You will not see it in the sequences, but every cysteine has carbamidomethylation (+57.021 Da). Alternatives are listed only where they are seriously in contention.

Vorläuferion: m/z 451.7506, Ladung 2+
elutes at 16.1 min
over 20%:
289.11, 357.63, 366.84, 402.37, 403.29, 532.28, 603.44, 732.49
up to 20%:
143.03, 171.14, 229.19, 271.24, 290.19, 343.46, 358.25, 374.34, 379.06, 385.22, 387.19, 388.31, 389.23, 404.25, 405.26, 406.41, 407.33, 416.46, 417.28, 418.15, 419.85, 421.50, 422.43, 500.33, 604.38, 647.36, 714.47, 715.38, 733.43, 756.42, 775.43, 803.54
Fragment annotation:
532.28: y4
603.44: y5
732.49: y6
366.84: y6(2+)
803.54: y7
402.37: y7(2+)
171.14: b2
500.33: b5
756.42: b7
385.22: y3-H2O
714.47: y6-H2O
143.03: a2
604.38: y5 M+1
733.43: y6 M+1
Leading candidate: VAEAEKQK - 99%
Elemental formula: C38H67N11O14 | Precursor mass error: -0.3 ppm | Matched intensity: 41% | Species: Trypanosoma cruzi | Residues the ladder does not order: K6-Q7

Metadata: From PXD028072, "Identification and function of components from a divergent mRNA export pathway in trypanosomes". The sample is from Trypanosoma cruzi Dm28c. The sample: strain: Dm28c; genotype: wild type. Digestion of the proteins employed trypsin. Spectrometer: LTQ Orbitrap XL ETD. Fragments were measured at unit resolution, so match them within 0.5 m/z.